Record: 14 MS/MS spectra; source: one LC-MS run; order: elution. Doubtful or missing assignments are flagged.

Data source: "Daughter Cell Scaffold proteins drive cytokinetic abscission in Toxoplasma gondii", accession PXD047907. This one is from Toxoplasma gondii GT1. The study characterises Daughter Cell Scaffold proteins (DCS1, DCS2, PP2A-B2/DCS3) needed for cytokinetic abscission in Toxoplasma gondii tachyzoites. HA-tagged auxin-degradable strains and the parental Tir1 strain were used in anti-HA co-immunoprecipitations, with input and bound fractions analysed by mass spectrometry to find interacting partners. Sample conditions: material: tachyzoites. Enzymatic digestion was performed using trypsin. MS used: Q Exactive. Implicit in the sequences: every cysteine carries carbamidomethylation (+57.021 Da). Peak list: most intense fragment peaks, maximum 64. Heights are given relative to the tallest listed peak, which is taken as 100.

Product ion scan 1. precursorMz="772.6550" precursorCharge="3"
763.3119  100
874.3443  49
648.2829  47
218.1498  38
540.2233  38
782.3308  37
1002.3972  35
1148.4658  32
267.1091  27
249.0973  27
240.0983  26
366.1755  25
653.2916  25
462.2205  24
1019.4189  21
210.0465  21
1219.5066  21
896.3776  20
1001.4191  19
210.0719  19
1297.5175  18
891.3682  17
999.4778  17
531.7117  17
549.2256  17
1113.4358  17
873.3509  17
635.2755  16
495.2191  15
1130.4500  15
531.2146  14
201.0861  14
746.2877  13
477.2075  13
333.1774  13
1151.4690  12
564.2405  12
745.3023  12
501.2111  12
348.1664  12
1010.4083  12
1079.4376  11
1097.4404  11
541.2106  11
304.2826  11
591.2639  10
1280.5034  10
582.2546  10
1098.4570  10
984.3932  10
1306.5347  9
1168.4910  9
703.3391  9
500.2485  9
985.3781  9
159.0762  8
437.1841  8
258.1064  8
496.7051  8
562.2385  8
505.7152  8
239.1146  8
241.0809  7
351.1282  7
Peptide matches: unknown

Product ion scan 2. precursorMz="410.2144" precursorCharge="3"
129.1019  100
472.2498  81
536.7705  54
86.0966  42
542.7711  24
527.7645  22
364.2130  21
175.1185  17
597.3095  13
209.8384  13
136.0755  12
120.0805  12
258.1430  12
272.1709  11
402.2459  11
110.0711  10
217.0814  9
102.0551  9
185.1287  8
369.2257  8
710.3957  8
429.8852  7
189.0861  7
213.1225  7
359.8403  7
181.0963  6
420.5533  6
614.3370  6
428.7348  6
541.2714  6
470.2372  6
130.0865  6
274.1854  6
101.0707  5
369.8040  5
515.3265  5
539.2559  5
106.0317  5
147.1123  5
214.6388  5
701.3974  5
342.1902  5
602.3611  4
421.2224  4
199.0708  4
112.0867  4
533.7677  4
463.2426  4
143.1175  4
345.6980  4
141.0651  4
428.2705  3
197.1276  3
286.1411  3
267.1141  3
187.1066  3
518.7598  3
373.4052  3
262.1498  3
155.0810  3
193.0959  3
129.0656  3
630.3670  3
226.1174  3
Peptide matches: no confident match

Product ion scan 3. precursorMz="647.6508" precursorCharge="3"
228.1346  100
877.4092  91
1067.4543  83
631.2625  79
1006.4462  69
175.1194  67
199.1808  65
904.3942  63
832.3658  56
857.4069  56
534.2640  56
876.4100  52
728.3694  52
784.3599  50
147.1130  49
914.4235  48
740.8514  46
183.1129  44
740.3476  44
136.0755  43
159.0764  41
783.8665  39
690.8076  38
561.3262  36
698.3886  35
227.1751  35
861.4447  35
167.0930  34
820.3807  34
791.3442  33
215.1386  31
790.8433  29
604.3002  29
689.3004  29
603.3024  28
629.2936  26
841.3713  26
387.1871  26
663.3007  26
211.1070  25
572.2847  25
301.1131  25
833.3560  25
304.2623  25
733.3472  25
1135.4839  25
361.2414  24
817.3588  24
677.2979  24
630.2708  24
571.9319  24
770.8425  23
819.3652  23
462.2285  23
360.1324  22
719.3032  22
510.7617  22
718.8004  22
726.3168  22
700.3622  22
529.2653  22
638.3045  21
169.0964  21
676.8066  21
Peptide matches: none found

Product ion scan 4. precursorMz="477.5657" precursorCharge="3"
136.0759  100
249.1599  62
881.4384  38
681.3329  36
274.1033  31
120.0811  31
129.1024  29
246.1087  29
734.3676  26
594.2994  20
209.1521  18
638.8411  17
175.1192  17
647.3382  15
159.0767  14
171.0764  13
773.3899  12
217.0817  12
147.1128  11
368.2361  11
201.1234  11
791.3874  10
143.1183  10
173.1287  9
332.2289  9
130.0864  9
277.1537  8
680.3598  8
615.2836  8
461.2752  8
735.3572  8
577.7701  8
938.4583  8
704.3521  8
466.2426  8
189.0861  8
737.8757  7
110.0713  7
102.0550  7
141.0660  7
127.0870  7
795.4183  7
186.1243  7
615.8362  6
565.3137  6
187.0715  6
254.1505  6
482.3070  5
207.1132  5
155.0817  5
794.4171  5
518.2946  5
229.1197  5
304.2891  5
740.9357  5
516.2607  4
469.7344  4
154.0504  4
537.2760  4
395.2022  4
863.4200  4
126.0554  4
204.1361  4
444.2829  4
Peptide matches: no peptide assigned

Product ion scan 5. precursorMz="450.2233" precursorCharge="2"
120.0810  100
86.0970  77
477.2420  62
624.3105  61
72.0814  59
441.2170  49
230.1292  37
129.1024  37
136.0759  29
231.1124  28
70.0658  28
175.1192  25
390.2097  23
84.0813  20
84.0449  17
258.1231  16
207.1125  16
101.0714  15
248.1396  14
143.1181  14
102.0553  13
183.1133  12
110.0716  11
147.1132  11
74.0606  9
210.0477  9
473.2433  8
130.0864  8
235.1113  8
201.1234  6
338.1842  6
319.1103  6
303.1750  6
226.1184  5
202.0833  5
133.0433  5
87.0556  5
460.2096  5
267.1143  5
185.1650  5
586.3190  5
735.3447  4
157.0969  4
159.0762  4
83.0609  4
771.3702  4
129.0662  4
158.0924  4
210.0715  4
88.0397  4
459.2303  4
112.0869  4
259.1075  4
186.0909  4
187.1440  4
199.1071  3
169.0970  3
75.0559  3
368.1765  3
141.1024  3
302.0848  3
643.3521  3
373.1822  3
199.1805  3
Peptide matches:
1) QFFSSQR: 0.99
Formula: C40H58N12O12
Calculated monoisotopic mass: 898.4297 Da
Cleavages seen: 5 of 6
Residues the ladder does not order: Q1-F2
Matched peaks:
mz,ion
120.08,immonium F
477.24,y(4)
624.31,y(5)
441.22,p-H2O++
175.12,y(1)
390.21,y(3)
84.04,immonium Q-NH3
258.12,b(2)-H2O
101.07,a(1)
248.14,a(2)
303.18,y(2)
158.09,y(1)-NH3
459.23,y(4)-H2O
112.09,immonium R-NH3
259.11,b(2)-NH3
373.18,y(3)-NH3

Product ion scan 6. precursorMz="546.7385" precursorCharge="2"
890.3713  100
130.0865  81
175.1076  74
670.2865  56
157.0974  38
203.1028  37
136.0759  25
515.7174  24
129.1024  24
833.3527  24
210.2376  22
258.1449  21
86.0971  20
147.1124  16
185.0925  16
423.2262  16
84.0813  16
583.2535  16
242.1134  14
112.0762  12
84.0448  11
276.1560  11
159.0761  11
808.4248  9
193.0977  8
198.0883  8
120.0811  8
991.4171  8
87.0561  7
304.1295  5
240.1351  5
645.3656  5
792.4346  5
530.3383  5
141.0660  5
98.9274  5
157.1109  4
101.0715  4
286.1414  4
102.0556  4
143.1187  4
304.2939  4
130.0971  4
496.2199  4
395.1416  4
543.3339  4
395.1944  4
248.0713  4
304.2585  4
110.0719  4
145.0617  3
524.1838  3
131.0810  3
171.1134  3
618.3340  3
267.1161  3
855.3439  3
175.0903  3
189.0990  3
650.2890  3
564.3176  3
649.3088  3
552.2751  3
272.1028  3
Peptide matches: unknown

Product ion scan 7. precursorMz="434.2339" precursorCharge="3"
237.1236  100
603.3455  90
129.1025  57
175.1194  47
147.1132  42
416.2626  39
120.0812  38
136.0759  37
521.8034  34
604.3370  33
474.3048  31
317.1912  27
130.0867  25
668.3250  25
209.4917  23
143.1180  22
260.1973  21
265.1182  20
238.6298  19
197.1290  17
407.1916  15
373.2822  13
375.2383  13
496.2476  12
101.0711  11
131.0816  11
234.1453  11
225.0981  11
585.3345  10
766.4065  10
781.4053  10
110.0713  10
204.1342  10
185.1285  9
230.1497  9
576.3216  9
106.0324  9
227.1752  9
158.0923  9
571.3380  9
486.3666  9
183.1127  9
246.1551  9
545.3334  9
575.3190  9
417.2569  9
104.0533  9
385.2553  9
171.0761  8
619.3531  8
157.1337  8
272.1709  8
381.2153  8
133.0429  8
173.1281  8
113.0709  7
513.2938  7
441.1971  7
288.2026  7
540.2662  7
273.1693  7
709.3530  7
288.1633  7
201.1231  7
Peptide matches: not identified

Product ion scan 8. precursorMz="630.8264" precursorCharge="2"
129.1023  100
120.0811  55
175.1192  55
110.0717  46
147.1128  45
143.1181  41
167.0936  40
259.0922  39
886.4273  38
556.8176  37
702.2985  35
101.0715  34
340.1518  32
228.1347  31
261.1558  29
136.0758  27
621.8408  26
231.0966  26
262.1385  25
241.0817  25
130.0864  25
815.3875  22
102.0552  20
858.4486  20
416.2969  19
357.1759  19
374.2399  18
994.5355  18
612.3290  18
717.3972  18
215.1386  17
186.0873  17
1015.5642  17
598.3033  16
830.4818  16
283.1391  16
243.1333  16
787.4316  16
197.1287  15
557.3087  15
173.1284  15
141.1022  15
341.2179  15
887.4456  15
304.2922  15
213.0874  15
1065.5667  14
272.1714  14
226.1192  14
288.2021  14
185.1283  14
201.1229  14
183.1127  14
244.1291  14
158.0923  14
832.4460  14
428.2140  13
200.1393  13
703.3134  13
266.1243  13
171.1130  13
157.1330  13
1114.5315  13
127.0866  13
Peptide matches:
1) RSDDIDIAIDK: 0.90
Formula: C52H89N15O21
Calculated monoisotopic mass: 1259.6357 Da
Cleavages seen: 5 of 10
Residues the ladder does not order: R1-D6
Matched peaks:
mz,ion
129.10,y(1)-H2O
147.11,y(1)
886.43,b(8)
702.30,b(6)
262.14,y(2)
130.09,y(1)-NH3
815.39,b(7)
244.13,y(2)-H2O
1114.53,b(10)

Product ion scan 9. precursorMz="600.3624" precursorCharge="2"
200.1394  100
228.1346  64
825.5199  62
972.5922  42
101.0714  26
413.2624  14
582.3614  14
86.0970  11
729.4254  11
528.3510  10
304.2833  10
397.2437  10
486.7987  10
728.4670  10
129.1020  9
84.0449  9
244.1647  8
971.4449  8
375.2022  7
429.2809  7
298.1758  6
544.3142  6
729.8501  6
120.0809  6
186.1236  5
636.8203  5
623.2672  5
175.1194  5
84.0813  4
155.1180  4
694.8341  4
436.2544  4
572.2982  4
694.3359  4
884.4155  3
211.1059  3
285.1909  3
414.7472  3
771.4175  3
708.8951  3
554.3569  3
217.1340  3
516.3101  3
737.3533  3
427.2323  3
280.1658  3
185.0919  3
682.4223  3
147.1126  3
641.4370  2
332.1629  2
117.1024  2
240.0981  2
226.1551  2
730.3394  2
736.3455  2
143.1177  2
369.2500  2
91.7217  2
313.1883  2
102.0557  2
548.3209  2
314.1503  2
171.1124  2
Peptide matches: unidentified

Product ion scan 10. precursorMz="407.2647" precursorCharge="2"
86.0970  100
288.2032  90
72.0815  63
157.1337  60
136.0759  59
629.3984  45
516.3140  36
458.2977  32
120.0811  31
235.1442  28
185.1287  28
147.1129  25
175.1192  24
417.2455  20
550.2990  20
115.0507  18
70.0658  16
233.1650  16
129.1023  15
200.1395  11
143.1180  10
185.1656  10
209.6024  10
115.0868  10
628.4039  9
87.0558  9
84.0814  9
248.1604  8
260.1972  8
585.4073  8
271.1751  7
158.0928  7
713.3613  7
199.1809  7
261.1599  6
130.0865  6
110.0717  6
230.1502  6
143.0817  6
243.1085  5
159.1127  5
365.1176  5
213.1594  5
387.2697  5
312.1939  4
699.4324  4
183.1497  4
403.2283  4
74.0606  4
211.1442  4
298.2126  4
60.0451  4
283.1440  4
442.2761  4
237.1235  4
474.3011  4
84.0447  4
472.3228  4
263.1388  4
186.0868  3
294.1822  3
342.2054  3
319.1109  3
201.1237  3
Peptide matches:
1) ALLVELR: 0.80
Matched peaks:
mz,ion
86.10,immonium L/I
288.20,y(2)
72.08,immonium V
157.13,a(2)
629.40,y(5)
516.31,y(4)
185.13,b(2)
175.12,y(1)
417.25,y(3)
185.17,int(LV-CO)
271.18,y(2)-NH3
158.09,y(1)-NH3
213.16,int(LV)
298.21,b(3)
84.04,immonium E-H2O
342.21,int(LVE)

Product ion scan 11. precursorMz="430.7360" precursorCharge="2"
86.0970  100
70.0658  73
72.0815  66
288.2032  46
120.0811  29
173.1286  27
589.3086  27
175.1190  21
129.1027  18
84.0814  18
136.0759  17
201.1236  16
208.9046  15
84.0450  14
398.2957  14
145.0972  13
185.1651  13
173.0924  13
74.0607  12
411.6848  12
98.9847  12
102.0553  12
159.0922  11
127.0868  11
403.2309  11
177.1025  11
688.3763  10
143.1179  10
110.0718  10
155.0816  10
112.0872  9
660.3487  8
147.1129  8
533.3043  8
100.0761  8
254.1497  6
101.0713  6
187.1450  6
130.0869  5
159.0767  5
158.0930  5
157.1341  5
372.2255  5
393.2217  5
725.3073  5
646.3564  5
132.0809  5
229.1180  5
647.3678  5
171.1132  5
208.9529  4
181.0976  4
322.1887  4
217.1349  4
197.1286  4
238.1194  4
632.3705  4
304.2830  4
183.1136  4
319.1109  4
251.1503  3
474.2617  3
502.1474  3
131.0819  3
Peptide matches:
1) ATVWDLR: 0.85
Formula: C39H61N11O11
Calculated monoisotopic mass: 859.4552 Da
Cleavages seen: 5 of 6
Residues the ladder does not order: A1-T2
Matched peaks:
mz,ion
86.10,immonium L/I
72.08,immonium V
288.20,y(2)
173.13,int(TV-CO)
589.31,y(4)
175.12,y(1)
201.12,int(TV)
145.10,a(2)
173.09,b(2)
74.06,immonium T
159.09,immonium W
403.23,y(3)
688.38,y(5)
155.08,b(2)-H2O
112.09,immonium R-NH3
254.15,b(3)-H2O
158.09,y(1)-NH3
229.12,int(DL)
183.11,int(TV-H2O)

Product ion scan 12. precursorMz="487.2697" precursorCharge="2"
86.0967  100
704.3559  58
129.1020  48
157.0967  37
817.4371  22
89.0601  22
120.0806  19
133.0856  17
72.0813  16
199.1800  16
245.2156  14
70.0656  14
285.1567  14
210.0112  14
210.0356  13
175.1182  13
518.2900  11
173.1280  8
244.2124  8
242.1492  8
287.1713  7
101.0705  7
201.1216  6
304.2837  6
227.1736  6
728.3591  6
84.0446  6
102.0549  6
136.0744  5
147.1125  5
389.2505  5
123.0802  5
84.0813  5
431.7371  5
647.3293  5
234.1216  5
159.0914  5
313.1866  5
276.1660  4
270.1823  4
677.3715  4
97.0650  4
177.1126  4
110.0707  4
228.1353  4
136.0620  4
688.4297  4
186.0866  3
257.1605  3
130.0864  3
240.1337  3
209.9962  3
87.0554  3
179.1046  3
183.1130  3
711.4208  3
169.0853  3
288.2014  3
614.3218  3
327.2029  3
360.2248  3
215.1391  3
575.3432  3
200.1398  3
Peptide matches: none found

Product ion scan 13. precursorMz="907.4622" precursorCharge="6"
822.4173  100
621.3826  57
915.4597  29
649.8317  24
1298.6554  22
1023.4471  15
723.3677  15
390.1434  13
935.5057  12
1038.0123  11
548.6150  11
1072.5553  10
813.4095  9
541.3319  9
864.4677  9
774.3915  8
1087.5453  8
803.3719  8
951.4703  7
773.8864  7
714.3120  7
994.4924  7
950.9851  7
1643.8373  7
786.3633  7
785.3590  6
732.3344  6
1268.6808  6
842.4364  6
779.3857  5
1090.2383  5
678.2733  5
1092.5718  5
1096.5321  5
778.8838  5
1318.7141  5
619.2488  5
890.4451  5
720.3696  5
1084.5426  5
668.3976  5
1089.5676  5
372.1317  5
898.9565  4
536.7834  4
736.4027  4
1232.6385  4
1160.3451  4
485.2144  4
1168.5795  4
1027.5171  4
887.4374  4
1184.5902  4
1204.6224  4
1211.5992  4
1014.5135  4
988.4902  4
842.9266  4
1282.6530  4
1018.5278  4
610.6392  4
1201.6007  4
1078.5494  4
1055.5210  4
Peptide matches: unknown

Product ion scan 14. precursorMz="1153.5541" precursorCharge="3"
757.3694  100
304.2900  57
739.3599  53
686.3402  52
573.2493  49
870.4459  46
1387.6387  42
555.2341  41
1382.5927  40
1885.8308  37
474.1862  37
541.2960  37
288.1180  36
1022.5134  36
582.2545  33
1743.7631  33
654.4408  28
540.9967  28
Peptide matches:
1) TDAVDALAIAGGNVEAAATFLFNQQQHDQENLS: 0.60
Matched peaks:
mz,ion
757.37,b(8)
739.36,b(8)-H2O
573.25,b(6)
870.45,b(9)
555.23,b(6)-H2O
288.12,b(3)